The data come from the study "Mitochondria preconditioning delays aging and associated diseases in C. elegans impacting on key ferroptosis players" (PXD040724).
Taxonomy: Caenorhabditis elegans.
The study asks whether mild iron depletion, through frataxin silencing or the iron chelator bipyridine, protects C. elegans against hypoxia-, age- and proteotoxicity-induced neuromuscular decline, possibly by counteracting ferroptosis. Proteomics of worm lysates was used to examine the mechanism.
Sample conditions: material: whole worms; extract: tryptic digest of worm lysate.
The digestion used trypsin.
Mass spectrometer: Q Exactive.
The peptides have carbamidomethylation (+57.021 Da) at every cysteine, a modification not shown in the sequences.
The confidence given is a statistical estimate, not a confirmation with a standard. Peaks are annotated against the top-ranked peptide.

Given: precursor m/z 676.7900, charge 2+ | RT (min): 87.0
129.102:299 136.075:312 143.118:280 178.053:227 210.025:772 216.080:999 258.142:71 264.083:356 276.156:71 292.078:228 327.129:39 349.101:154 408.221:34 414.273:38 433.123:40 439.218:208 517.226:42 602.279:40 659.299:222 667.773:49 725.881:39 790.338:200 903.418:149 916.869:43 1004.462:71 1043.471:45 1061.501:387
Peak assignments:
* 276.16 = y2 +EK
* 439.22 = y3 +Y
* 602.28 = y4 +Y
* 659.30 = y5 +G
* 790.34 = y6 +M
* 903.42 = y7 +L
* 1004.46 = y8 +T
* 1061.50 = y9 +G
* 292.08 = b2 +CM
* 349.10 = b3 +G
* 129.10 = y1-18
* 258.14 = y2-18
* 1043.47 = y9-18
* 264.08 = a2
* 667.77 = parent-18^2
* 136.08 = imm. Y
Assignment: CMGTLMGYYEK
How sure: 99%
Mass error: +3.2 ppm
Share of listed intensity explained: 53%
Bond coverage: 8 of 10
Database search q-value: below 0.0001
Order not fixed by the main ion series: C1-M2, E10-K11